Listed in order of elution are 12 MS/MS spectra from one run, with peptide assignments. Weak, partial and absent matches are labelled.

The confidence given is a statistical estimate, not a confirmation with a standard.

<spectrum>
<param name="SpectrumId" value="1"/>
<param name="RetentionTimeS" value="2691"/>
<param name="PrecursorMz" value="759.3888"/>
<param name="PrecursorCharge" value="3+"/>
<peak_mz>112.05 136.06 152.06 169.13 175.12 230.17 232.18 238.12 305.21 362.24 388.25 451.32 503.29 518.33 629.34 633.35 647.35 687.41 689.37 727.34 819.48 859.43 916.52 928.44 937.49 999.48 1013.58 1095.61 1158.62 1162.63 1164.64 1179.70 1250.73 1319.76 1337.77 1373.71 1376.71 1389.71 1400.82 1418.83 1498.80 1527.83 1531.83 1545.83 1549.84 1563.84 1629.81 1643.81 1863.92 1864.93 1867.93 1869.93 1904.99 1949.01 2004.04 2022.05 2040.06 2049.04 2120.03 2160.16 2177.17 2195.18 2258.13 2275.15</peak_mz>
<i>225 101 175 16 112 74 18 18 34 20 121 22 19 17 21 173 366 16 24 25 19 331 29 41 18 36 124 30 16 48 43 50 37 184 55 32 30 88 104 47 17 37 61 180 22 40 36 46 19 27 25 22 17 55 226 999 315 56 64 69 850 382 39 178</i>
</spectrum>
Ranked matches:
  [+304.2071]-GGVN[+0.9840]GGK[+304.2071]AS[+79.9663]PDGSQTVR - good
Backbone bonds with an ion: 9 of 16
Ion assignments: y1 (175.12) | intact tag (305.21) | b1 (362.24) | y4 (503.29) | b3 (518.33) | y6-H2O (629.34) | b4 (633.35) | y6 (647.35) | y8 (859.43) | y9-H3PO4 (928.44) | y10-H3PO4 (999.48) | b7 (1179.70) | b8 (1250.73) | b9-H3PO4 (1319.76) | b11-H3PO4 (1531.83) | y13-H3PO4 (1545.83) | b11 (1629.81) | y13 (1643.81) | b15-H3PO4 (1904.99)

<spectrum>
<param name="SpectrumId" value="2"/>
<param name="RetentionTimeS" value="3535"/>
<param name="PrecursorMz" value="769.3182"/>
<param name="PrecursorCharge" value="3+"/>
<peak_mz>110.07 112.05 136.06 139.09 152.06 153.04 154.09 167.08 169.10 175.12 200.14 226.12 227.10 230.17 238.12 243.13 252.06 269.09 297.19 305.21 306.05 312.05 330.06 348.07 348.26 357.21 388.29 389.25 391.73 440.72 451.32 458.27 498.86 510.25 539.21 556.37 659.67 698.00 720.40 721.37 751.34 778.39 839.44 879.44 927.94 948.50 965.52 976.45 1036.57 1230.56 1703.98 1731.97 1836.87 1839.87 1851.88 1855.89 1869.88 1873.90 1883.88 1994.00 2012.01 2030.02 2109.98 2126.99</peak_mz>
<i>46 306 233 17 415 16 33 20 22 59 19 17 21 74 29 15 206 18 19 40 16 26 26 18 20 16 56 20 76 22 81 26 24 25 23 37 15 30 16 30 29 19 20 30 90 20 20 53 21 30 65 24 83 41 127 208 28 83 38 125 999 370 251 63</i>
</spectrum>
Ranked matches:
  [+304.2071]-EEGTGES[+79.9663]AGGS[+79.9663]PARS[+79.9663]LTR - fair
Ion assignments: y1 (175.12) | intact tag (305.21) | y3 (389.25) | y7-H3PO4^2+ (391.73) | y7^2+ (440.72) | y4-H3PO4 (458.27) | b4 (721.37) | b5 (778.39) | b7-H3PO4 (976.45)

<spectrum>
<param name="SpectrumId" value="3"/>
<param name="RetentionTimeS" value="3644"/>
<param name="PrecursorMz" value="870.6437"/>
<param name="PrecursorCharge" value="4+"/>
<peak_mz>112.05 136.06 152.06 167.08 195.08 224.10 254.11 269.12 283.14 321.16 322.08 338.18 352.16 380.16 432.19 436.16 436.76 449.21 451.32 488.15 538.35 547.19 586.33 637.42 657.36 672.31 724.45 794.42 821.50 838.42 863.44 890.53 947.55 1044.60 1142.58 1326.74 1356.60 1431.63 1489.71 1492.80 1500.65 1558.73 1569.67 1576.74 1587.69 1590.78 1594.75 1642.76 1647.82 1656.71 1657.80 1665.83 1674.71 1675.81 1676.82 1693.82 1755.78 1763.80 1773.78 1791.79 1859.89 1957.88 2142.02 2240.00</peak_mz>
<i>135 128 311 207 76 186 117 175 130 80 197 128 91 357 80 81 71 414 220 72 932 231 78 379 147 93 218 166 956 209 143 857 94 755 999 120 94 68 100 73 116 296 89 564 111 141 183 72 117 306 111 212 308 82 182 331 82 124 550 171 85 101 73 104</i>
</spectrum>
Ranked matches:
  [+304.2071]-GSHAHS[+79.9663]GPTSAGSSSVPS[+79.9663]PGQPGS[+79.9663]PSVSK[+304.2071] - tentative
  [+304.2071]-GSHAHSGPTS[+79.9663]AGSSSVPS[+79.9663]PGQPGS[+79.9663]PSVSK[+304.2071] - speculative
  [+304.2071]-GSHAHSGPT[+79.9663]SAGSSSVPS[+79.9663]PGQPGS[+79.9663]PSVSK[+304.2071] - speculative
Same sequence; the site is what is uncertain.
Ion assignments under the best match: int PGQ (283.14) | int S[+79.9663]GP (322.08) | y1 (451.32) | y2 (538.35) | int PS[+79.9663]PGQ (547.19) | b3 (586.33) | y3 (637.42) | b4 (657.36) | y4 (724.45) | b5 (794.42) | y5 (821.50) | b6-H3PO4 (863.44) | y6-H3PO4 (890.53) | y7-H3PO4 (947.55) | y8-H3PO4 (1044.60) | y8 (1142.58) | y11-H3PO4 (1326.74) | b11-H2O (1356.60) | b12 (1431.63) | b13-H2O (1500.65) | b14-H2O (1587.69) | y13-H3PO4 (1590.78) | b15-H3PO4 (1594.75) | b15-H2O (1674.71) | b16-H3PO4 (1693.82) | a16 (1763.80) | b16-H2O (1773.78) | b16 (1791.79) | b18-H3PO4 (1957.88) | b21-H3PO4 (2240.00)

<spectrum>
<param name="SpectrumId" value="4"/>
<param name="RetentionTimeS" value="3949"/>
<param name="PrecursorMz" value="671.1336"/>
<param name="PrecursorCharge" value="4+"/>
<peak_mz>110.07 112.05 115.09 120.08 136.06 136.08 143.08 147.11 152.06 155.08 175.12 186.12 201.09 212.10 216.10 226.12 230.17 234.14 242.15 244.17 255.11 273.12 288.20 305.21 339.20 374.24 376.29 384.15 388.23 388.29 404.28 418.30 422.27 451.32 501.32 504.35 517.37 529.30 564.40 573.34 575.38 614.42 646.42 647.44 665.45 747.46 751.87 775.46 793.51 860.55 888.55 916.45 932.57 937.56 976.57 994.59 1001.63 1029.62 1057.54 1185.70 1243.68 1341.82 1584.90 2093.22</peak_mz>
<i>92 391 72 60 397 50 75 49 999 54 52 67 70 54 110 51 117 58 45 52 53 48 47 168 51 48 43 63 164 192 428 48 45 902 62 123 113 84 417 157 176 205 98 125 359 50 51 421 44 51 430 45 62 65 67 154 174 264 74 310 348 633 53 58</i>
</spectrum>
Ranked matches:
  K[+304.2071]AAAELLQSQGSQAGGSQTLK[+304.2071] - good
Backbone bonds with an ion: 12 of 20; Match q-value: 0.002
Ion assignments: b2-NH3^2+ (244.17) | int SQG-H2O (255.11) | int SQG (273.12) | b3^2+ (288.20) | intact tag (305.21) | b5^2+ (388.23) | y1 (451.32) | b7^2+ (501.32) | b2 (504.35) | y2 (564.40) | b3 (575.38) | b4 (646.42) | y3-H2O (647.44) | y3 (665.45) | b5 (775.46) | y4 (793.51) | a6 (860.55) | b6 (888.55) | y6 (937.56) | y7-H2O (976.57) | y7 (994.59) | b7 (1001.63)

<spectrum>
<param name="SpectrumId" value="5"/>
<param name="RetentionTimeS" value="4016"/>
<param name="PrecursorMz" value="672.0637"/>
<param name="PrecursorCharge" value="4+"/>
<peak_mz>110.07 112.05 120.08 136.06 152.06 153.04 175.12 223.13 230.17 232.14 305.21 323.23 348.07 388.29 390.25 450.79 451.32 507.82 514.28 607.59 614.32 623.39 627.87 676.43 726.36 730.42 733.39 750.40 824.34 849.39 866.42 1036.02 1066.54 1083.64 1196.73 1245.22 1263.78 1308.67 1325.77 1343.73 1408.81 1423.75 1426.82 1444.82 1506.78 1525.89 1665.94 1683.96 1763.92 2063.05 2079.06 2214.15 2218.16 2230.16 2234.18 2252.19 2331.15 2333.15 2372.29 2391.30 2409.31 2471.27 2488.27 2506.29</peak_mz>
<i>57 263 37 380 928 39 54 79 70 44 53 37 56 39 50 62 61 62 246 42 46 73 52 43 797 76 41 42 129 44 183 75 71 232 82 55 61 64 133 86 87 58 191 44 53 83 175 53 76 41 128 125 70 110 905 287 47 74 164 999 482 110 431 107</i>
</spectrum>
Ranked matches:
  [+304.2071]-YK[+304.2071]NS[+79.9663]LETVGT[+79.9663]PDS[+79.9663]GRGR - good
Backbone bonds with an ion: 7 of 16
Ion assignments: y1 (175.12) | y4^2+ (223.13) | y2 (232.14) | intact tag (305.21) | b2^2+ (450.79) | b3^2+ (507.82) | y5-H3PO4 (514.28) | y7-H3PO4 (726.36) | y7 (824.34) | b4-H3PO4 (1083.64) | b5-H3PO4 (1196.73) | b6-H3PO4 (1325.77) | b6 (1423.75) | b7-H3PO4 (1426.82) | b7-H2O (1506.78) | b8-H3PO4 (1525.89) | b10-H3PO4 (1763.92)

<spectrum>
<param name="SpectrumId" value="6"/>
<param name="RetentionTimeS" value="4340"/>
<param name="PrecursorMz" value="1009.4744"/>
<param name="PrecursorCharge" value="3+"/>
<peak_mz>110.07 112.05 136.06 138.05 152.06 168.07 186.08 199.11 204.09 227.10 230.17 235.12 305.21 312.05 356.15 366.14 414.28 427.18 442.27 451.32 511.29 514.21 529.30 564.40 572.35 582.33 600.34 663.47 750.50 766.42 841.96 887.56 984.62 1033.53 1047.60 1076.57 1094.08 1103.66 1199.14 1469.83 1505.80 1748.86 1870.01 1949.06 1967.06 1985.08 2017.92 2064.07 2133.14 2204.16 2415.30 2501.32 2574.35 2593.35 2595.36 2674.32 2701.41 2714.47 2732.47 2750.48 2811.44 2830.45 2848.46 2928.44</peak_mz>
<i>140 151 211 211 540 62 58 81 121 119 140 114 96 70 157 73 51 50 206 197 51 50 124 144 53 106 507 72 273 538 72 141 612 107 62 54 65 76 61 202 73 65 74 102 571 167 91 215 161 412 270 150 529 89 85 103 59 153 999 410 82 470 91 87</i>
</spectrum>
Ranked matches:
  [+304.2071]-HSAPS[+79.9663]PPVS[+79.9663]VGS[+79.9663]EEHPHSVLK[+304.2071] - good
Backbone bonds with an ion: 9 of 20; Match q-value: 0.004
Ion assignments: imm H (110.07) | intact tag (305.21) | int VS[+79.9663]V (366.14) | a1 (414.28) | b1 (442.27) | y1 (451.32) | b2-H2O (511.29) | b2 (529.30) | y2 (564.40) | a3 (572.35) | b3-H2O (582.33) | b3 (600.34) | y3 (663.47) | y4 (750.50) | b5-H3PO4 (766.42) | y5 (887.56) | y6 (984.62) | y7-H2O (1103.66) | y11-H3PO4 (1505.80)

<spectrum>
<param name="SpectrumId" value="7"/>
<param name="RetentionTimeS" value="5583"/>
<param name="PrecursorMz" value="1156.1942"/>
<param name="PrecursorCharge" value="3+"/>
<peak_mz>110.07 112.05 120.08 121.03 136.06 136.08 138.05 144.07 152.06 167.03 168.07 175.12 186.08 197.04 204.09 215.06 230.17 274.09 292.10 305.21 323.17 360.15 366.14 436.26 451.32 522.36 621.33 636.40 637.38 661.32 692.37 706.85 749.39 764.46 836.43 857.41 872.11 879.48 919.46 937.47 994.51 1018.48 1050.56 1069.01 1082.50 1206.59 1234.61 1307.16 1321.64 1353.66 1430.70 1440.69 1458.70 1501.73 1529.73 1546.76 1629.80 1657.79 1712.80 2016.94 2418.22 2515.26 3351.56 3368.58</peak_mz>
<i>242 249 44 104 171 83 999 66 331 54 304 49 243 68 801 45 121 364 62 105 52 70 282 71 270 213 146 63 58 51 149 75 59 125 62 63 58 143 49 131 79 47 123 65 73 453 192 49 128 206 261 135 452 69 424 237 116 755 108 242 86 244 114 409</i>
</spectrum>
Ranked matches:
  [+304.2071]-MGQAGSTIS[+79.9663]NSHAQPFDFPDDN[+0.9840]QNAK[+304.2071] - fair
  [+304.2071]-MGQAGSTIS[+79.9663]N[+0.9840]SHAQPFDFPDDNQNAK[+304.2071] - speculative
Ion assignments under the best match: imm H (110.07) | imm F (120.08) | intact tag (305.21) | int PFD (360.15) | b1 (436.26) | y1 (451.32) | y2 (522.36) | b3 (621.33) | y3 (636.40) | b4 (692.37) | b5 (749.39) | y4 (764.46) | b6 (836.43) | y5 (879.48) | b7-H2O (919.46) | b7 (937.47) | y6 (994.51) | b8 (1050.56) | y8 (1206.59) | y9 (1353.66) | y12 (1712.80)

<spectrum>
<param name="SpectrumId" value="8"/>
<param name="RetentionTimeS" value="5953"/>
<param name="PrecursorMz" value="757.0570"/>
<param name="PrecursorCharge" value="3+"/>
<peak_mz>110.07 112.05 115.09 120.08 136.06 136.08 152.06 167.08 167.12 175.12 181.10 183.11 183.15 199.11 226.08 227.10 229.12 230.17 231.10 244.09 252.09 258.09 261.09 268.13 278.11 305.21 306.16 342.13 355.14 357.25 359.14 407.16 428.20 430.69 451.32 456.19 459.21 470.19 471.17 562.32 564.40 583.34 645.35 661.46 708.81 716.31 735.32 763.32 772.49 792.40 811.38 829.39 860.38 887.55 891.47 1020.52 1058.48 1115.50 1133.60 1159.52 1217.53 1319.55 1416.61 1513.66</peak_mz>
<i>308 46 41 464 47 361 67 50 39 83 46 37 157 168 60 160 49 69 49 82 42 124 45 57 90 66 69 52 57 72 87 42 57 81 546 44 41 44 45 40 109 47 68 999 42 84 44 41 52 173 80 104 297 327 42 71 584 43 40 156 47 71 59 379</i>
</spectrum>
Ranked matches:
  QETEVELYNEFPEPIK[+304.2071] - good
Backbone bonds with an ion: 6 of 15; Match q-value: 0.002
Ion assignments: imm F (120.08) | imm Y (136.08) | int PE-CO (199.11) | int NE-H2O (226.08) | int PE (227.10) | int EV (229.12) | int ET (231.10) | int NE (244.09) | int YN (278.11) | intact tag (305.21) | b3-NH3 (342.13) | int YNE (407.16) | y1 (451.32) | int ETEV (459.21) | b4-H2O (470.19) | b4-NH3 (471.17) | y2 (564.40) | y3 (661.46) | b6 (716.31) | y4-H2O (772.49) | b7-H2O (811.38) | b7 (829.39) | y5 (887.55) | b10-H2O (1217.53)

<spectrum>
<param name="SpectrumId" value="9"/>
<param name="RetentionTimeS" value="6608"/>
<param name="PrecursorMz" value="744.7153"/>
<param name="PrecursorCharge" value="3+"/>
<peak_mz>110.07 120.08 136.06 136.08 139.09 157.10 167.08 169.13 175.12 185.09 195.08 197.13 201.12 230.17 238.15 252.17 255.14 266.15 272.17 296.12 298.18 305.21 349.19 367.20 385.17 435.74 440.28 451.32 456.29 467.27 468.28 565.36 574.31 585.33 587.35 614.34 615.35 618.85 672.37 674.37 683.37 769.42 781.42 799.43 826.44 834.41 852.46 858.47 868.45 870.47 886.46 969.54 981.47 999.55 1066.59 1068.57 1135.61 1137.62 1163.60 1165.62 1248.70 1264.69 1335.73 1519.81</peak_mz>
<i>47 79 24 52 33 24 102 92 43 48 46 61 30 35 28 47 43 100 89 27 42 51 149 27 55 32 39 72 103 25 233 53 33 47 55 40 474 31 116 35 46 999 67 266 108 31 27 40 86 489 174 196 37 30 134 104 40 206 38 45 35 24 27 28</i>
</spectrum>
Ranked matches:
  [+304.2071]-YFPSSLS[+79.9663]PVTPSEALPR - firm
Backbone bonds with an ion: 14 of 16; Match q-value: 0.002
Ion assignments: imm F (120.08) | imm Y (136.08) | int PS-CO (157.10) | int PS-H2O (167.08) | int PV-CO (169.13) | y1 (175.12) | int PS (185.09) | int PV (197.13) | int SL (201.12) | y2-NH3 (255.14) | y2 (272.17) | int PVT (298.18) | intact tag (305.21) | int PSEA (385.17) | y8^2+ (435.74) | a1 (440.28) | y4 (456.29) | b1 (468.28) | y5 (585.33) | a2 (587.35) | b2 (615.35) | y6 (672.37) | y7 (769.42) | b4-H2O (781.42) | b4 (799.43) | y8-H2O (852.46) | a5 (858.47) | b5-H2O (868.45) | y8 (870.47) | b5 (886.46) | y9 (969.54) | b6 (999.55) | y10 (1066.59) | b7-H3PO4 (1068.57) | y11-H3PO4 (1135.61) | b8-H3PO4 (1165.62) | y12-H3PO4 (1248.70) | b9-H3PO4 (1264.69) | y13-H3PO4 (1335.73) | y15-H3PO4 (1519.81)

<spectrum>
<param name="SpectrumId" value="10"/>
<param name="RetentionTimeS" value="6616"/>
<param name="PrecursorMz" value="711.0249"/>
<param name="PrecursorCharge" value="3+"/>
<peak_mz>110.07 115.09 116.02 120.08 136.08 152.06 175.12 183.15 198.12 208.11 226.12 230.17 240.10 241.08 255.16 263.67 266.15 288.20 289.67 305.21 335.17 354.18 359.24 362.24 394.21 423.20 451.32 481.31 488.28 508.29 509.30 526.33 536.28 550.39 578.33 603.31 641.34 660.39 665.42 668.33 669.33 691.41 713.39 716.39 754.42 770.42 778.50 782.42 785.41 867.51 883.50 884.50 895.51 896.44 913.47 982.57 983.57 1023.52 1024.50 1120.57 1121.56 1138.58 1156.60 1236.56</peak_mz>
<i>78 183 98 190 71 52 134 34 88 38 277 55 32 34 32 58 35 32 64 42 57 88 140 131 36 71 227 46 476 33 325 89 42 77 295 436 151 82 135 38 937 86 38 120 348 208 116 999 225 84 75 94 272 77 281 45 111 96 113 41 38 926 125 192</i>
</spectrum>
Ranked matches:
  [+304.2071]-GFC[+57.0215]LIPQQS[+79.9663]IN[+0.9840]EAIR - good
Backbone bonds with an ion: 11 of 14
Ion assignments: imm F (120.08) | y1 (175.12) | int PQ-CO (198.12) | int PQ (226.12) | y2 (288.20) | intact tag (305.21) | int PQQ (354.18) | y3 (359.24) | b1 (362.24) | a2 (481.31) | y4 (488.28) | b2 (509.30) | y5 (603.31) | a3 (641.34) | b3 (669.33) | y6 (716.39) | a4 (754.42) | b4 (782.42) | y7-H3PO4 (785.41) | a5 (867.51) | b5 (895.51) | y8-H3PO4 (913.47) | y10-H3PO4 (1138.58) | y10 (1236.56)

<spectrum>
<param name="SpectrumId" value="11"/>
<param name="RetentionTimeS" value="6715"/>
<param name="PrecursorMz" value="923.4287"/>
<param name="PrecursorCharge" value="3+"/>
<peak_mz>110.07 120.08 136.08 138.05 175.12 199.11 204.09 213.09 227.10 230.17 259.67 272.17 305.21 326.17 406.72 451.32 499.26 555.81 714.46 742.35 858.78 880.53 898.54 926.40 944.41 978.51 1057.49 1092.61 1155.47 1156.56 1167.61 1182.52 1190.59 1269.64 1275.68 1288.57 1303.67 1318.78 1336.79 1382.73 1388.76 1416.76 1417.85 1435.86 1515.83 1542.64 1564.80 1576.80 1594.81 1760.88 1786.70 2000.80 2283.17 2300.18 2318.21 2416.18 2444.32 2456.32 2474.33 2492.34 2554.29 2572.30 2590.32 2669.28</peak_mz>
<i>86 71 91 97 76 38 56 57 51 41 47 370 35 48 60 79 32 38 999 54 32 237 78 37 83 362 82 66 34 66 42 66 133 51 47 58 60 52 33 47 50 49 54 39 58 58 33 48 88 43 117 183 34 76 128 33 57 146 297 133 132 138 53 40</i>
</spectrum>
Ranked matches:
  [+304.2071]-GRLT[+79.9663]PS[+79.9663]PDIIVLSDNEASS[+79.9663]PR - good
Backbone bonds with an ion: 6 of 20
Ion assignments: y1 (175.12) | int PD (213.09) | b2^2+ (259.67) | y2 (272.17) | intact tag (305.21) | int PDI (326.17) | b4^2+ (406.72) | y5-H3PO4 (499.26) | b4-H3PO4 (714.46) | y7-H3PO4 (742.35) | y9-H3PO4 (944.41) | b6-H3PO4 (978.51) | y10-H3PO4 (1057.49) | y10 (1155.47) | y11-H3PO4 (1156.56) | b8-H3PO4 (1190.59) | y12-H3PO4 (1269.64) | b8 (1288.57) | b9-H3PO4 (1303.67) | y13-H3PO4 (1382.73) | b10-H3PO4 (1416.76) | b11-H3PO4 (1515.83) | y15-H3PO4 (1594.81)

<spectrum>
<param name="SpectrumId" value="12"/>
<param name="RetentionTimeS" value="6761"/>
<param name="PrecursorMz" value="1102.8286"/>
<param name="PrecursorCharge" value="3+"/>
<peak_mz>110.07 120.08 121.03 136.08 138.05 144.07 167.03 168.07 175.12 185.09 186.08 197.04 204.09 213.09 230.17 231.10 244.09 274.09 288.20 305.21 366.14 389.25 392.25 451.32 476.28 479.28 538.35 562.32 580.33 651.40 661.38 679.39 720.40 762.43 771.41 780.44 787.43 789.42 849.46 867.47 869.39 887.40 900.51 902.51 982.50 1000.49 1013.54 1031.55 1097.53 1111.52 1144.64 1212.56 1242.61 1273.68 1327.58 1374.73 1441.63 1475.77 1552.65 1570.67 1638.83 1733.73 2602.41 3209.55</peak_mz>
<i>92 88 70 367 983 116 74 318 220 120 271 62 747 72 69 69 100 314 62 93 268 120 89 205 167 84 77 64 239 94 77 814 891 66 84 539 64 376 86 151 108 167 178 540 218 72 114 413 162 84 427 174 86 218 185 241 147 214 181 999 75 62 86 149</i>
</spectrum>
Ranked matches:
  [+304.2071]-SSTVTSDDN[+0.9840]DNEYTTELELS[+79.9663]PFSTIR - good
Backbone bonds with an ion: 21 of 25
Ion assignments: imm F (120.08) | imm Y (136.08) | y1 (175.12) | int TE-H2O (213.09) | int TE (231.10) | int NE (244.09) | y2 (288.20) | intact tag (305.21) | y3 (389.25) | b1 (392.25) | y4 (476.28) | b2 (479.28) | b3-H2O (562.32) | b3 (580.33) | a4 (651.40) | b4-H2O (661.38) | b4 (679.39) | y6 (720.40) | b5-H2O (762.43) | b5 (780.44) | y7-H3PO4 (789.42) | b6-H2O (849.46) | b6 (867.47) | y7-H2O (869.39) | y7 (887.40) | y8-H3PO4 (902.51) | b7 (982.50) | y8 (1000.49) | y9-H3PO4 (1031.55) | b8 (1097.53) | y9-H2O (1111.52) | y10-H3PO4 (1144.64) | b9 (1212.56) | y10 (1242.61) | y11-H3PO4 (1273.68) | b10 (1327.58) | y12-H3PO4 (1374.73) | b11 (1441.63) | y13-H3PO4 (1475.77) | b12-H2O (1552.65) | b12 (1570.67) | y14-H3PO4 (1638.83) | b13 (1733.73)

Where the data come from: The sample was prepared from Rattus norvegicus. The sample: material: hippocampus; time: young adult (8 weeks old at start); extract: phosphopeptide enrichment; tmt mix: ethanol gavage and water gavage rats; fraction: 10. Digestion of the proteins employed trypsin. The instrument used was Q Exactive HF.